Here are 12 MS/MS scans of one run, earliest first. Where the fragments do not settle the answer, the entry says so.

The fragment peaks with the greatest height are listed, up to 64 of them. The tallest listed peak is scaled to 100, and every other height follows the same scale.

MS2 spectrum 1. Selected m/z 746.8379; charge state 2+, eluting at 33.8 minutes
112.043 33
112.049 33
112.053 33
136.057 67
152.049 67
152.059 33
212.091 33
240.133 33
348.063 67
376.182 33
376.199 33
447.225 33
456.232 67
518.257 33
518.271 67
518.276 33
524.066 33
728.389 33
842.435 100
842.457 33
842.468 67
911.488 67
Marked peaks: 376.199 -> y3; 447.225 -> y4; 456.232 -> y9-98(2+); 518.271 -> y5; 842.457 -> y8
Proposed peptide: TGGGPNS(ph)PQVAANSR
Chance of being right: 85%
Alternatives: another sequence or form [15%]

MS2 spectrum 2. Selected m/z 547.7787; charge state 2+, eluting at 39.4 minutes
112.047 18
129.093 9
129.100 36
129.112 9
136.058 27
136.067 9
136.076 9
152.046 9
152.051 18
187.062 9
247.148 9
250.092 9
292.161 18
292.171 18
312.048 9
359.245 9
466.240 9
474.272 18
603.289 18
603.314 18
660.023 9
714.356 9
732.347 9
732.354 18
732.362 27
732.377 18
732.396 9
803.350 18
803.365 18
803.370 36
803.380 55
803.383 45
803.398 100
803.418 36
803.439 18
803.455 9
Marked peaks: 129.112 -> immonium R; 136.076 -> immonium Y; 292.161 -> b2; 359.245 -> y3; 466.240 -> y8(2+); 474.272 -> y4; 603.289 -> b5-18; 603.314 -> y5; 714.356 -> y6-18; 732.354 -> y6; 803.383 -> y7
Proposed peptide: YKAEEDALR
Chance of being right: 99%

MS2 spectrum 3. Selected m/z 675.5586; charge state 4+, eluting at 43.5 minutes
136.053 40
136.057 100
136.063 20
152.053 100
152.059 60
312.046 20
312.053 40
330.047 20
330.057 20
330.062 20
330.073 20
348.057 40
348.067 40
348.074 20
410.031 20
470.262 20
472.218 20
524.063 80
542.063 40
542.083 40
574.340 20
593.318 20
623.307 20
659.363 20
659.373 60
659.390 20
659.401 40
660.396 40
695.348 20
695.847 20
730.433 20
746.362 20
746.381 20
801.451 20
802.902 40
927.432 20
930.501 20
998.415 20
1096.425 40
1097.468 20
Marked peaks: 623.307 -> y12(2+); 659.390 -> y6; 730.433 -> y7; 801.451 -> y8; 930.501 -> y9; 998.415 -> b10-98; 1096.425 -> b22-17(2+)
Proposed peptide: VRS(ph)EDEGDGAITSGDAEEAAPASTKR
Chance of being right: 55%
Alternatives: another sequence or form [45%]

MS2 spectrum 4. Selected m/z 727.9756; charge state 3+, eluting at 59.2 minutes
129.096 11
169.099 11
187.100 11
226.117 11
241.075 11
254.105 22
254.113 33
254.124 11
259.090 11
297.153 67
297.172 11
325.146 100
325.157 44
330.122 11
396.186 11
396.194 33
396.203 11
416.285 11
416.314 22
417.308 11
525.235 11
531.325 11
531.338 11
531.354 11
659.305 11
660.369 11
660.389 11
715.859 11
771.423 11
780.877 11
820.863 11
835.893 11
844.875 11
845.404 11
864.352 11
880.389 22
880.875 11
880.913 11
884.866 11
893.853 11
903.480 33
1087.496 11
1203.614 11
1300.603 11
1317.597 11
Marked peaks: 226.117 -> a3; 254.113 -> b3; 297.153 -> a4; 325.146 -> b4; 396.186 -> b5; 525.235 -> b6; 531.325 -> y4; 660.369 -> y5; 844.875 -> y14-98(2+); 880.389 -> y15-98(2+); 893.853 -> y14(2+); 1087.496 -> y9-98
Proposed peptide: (pyro)-QAAAAEELDDS(ph)DNEEDKLR
Chance of being right: 90%

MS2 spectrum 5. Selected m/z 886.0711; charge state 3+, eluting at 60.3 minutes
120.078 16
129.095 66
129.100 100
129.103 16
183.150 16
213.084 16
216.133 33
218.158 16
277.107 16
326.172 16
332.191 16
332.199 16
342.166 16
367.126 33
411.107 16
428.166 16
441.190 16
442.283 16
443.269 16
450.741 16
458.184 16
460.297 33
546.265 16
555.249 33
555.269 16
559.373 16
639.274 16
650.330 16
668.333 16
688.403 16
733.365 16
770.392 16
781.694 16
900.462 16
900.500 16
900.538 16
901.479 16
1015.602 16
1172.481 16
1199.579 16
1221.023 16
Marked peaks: 120.078 -> immonium F; 129.103 -> y1-18; 216.133 -> b2; 326.172 -> int(PLD); 332.191 -> y3; 443.269 -> y4-17; 450.741 -> y8(2+); 458.184 -> int(LDND); 460.297 -> y4; 688.403 -> y6; 900.462 -> y8; 1172.481 -> y20(2+); 1221.023 -> y21(2+)
Proposed peptide: SKPLDNDIFEAEDS(ph)DPDEVKNAK
Chance of being right: 90%

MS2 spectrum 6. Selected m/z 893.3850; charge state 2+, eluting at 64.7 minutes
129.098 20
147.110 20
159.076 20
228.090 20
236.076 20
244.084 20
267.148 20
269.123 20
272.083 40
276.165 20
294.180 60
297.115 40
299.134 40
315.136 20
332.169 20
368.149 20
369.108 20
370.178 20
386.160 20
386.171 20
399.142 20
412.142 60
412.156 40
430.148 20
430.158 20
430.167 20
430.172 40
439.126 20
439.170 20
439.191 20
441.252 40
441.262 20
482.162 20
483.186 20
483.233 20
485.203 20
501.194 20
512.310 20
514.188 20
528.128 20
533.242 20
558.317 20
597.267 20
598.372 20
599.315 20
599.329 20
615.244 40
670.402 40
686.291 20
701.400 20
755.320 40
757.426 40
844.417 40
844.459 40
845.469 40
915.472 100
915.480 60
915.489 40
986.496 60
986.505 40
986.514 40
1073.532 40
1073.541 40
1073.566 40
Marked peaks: 159.076 -> b2; 294.180 -> y2; 315.136 -> b4-98; 430.158 -> b5-98; 441.252 -> y3; 501.194 -> b6-98; 528.128 -> b5; 599.315 -> y5; 615.244 -> b7-98; 844.417 -> y8; 915.472 -> y9; 986.496 -> y10; 1073.532 -> y11
Proposed peptide: TGSS(ph)DANSAASGTSAFFK
Chance of being right: 60%
Alternatives: TGS(ph)SDANSAASGTSAFFK [35%]
Positional isomers that this scan does not fully resolve.

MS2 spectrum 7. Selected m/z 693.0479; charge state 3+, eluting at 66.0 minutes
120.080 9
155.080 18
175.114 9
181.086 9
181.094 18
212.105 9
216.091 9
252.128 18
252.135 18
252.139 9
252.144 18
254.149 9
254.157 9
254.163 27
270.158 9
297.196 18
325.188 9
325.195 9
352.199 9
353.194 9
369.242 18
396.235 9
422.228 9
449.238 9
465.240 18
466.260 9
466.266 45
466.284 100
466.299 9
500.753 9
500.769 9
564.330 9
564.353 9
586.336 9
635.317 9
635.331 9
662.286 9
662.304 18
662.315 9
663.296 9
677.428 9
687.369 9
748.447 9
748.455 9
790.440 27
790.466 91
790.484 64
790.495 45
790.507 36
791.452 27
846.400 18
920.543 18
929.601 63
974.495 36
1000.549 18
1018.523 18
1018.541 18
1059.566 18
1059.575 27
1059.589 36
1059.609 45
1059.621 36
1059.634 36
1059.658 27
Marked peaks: 212.105 -> int(PGG); 254.157 -> b5-98(2+); 254.163 -> b2; 325.188 -> int(PGGL); 352.199 -> y3-17; 465.240 -> b9-18(2+); 466.284 -> y4; 500.753 -> b10-18(2+); 564.330 -> b6-98; 635.317 -> b13-18(2+); 662.304 -> b6; 677.428 -> b7-98; 687.369 -> precursor-17(3+); 748.447 -> b8-98; 790.466 -> y8; 920.543 -> b10-98; 1018.523 -> b10; 1059.589 -> y11
Proposed peptide: RPS(ph)ALGLATAPTAPGGLPPPR
Chance of being right: 90%

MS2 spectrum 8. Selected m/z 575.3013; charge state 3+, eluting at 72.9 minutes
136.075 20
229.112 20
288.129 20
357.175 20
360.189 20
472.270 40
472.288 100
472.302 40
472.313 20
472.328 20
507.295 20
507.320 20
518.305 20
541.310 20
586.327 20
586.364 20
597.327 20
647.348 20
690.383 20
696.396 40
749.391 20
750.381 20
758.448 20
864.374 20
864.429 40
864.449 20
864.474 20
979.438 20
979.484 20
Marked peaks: 136.075 -> immonium Y; 288.129 -> b3-18; 472.288 -> y4; 518.305 -> b5; 586.327 -> y5; 647.348 -> b6; 749.391 -> y6; 864.429 -> y7
Proposed peptide: FGTVLENVDYNPVTR
Chance of being right: 90%

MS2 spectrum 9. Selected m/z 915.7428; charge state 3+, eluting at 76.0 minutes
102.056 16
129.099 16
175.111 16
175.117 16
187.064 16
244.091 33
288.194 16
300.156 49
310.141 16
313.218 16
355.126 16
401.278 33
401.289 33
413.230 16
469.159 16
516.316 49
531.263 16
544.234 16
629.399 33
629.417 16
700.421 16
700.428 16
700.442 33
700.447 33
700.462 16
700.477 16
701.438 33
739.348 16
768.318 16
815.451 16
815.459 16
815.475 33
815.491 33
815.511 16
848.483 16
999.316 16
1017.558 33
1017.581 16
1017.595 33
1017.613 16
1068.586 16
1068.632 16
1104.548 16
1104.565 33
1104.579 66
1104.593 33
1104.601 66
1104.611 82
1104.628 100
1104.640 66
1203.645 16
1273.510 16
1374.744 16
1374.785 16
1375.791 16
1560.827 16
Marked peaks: 102.056 -> immonium E; 175.117 -> y1; 401.289 -> y3; 516.316 -> y4; 629.399 -> y5; 700.442 -> y6; 815.459 -> y7; 999.316 -> b8; 1017.558 -> y9; 1104.593 -> y10; 1203.645 -> y11; 1374.744 -> y14
Proposed peptide: S(ph)KESNEDEGEGEGGGVSTTDALDLLR
Chance of being right: 55%
Alternatives: SKES(ph)NEDEGEGEGGGVSTTDALDLLR [30%]
Positional isomers that this scan does not fully resolve.

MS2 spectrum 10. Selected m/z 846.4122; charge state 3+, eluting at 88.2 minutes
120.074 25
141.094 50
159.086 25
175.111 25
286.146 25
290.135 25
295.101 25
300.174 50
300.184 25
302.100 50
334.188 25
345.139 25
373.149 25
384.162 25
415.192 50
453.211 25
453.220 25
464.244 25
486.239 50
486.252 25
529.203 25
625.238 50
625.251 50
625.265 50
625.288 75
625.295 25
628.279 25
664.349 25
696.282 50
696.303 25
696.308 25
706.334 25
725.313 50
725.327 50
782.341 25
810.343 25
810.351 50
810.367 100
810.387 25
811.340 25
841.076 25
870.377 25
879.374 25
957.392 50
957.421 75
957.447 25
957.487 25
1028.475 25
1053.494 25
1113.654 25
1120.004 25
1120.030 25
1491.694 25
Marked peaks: 300.174 -> b2; 334.188 -> int(PVH); 373.149 -> int(WDA); 415.192 -> b3; 453.211 -> y3; 486.239 -> b4; 529.203 -> int(HEFD); 625.251 -> y5; 664.349 -> b6-18; 696.303 -> y6; 725.327 -> int(PVHEFD); 810.343 -> y7; 810.351 -> y14(2+); 870.377 -> y15-17(2+); 957.392 -> y8; 1053.494 -> y19-17(2+)
Proposed peptide: LWDAVPVHEFDLSAFNAGDYDR
Chance of being right: 90%

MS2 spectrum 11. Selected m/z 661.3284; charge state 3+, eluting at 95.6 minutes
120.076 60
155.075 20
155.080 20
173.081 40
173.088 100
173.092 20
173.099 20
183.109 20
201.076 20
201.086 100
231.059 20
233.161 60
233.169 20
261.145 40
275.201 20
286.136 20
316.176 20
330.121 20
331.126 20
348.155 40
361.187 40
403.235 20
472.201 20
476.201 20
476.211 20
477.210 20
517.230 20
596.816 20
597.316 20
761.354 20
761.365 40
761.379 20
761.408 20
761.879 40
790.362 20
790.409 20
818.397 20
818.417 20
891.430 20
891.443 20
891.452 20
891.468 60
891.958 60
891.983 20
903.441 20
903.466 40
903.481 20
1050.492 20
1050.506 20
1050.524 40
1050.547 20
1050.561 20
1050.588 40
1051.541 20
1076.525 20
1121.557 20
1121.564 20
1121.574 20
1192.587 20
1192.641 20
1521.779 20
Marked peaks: 173.092 -> a2; 201.086 -> b2; 348.155 -> b3; 361.187 -> y3; 403.235 -> int(AAFL); 476.211 -> y4; 761.365 -> y14(2+); 790.362 -> b7; 891.443 -> y16(2+); 903.441 -> y8; 1050.524 -> y9; 1121.557 -> y10; 1192.587 -> b11
Proposed peptide: AEFIDDVAAFLEGKDADR
Chance of being right: 99%

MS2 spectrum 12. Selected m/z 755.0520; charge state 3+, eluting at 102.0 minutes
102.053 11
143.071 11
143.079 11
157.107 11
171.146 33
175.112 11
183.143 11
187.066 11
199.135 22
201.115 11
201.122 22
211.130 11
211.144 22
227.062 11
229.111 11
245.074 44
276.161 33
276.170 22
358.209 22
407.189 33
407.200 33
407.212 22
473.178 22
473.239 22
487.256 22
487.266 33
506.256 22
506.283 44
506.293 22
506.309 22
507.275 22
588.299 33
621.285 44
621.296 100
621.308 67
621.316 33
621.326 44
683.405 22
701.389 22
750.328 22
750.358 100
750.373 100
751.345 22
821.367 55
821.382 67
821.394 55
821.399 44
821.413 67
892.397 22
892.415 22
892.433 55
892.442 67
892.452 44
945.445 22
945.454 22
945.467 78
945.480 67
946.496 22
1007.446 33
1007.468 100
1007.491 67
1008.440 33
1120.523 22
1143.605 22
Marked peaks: 171.146 -> a2; 276.170 -> y2; 407.212 -> y3; 506.283 -> y4; 621.308 -> y5; 701.389 -> int(PLFETL); 750.358 -> y6; 821.382 -> y7; 892.415 -> y8; 1007.446 -> y9; 1008.440 -> y9 iso1; 1120.523 -> y10; 1143.605 -> b10
Proposed peptide: VVPLFETLEDLDAAEDVMTR
Chance of being right: 90%

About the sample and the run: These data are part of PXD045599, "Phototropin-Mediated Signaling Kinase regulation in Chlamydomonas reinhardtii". The material is from Chlamydomonas reinhardtii. Digest: trypsin. Acquisition instrument: TripleTOF 5600.